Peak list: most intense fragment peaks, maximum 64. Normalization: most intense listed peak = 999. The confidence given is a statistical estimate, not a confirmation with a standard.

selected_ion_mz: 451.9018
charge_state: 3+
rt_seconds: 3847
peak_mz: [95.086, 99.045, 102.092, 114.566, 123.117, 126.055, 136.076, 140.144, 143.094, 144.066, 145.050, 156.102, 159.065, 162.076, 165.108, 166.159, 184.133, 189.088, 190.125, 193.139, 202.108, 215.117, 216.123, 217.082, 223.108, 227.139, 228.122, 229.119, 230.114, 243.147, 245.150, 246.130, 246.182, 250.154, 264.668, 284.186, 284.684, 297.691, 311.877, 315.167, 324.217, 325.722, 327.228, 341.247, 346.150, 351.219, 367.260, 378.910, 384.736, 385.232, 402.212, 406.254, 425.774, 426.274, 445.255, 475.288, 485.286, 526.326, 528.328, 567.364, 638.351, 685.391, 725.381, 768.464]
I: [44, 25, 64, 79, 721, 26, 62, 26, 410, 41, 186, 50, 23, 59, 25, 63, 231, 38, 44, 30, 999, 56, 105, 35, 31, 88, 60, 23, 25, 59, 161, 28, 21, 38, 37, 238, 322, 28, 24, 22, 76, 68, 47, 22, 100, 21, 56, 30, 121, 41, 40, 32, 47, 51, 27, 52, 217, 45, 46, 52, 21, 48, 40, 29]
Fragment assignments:
y2: 246.182
y4: 475.288
y5: 638.351
y6: 725.381
b2: 217.082
a2: 189.088
immonium Y: 136.076
Possible peptides:
  DTLDALSYTQVK	high
Modified residues: none; Elemental formula: C59H96N14O22; Theoretical neutral mass: 1352.6824 Da; Explained intensity: 5%; Cleavages seen: 5 of 11; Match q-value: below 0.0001; Protein match: Manganese stabilising protein (PsbO, D8LG03); Location: 81-92; Species: Ectocarpus siliculosus; Precursor neutral mass: 1352.684 Da

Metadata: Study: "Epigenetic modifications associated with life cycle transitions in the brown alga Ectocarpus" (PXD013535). The sample was prepared from Ectocarpus siliculosus. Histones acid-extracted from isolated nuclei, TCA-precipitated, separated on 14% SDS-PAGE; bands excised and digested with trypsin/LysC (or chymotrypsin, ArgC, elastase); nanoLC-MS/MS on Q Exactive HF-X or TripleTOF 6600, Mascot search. Recorded for this sample: strain: Ec32; material: histones from isolated nuclei; extract: acid-extracted histones, SDS-PAGE gel band, protease digest. The peptides come from proteins digested with trypsin. The peptide ions were fragmented by HCD; the mass spectrometer was Q Exactive HF-X.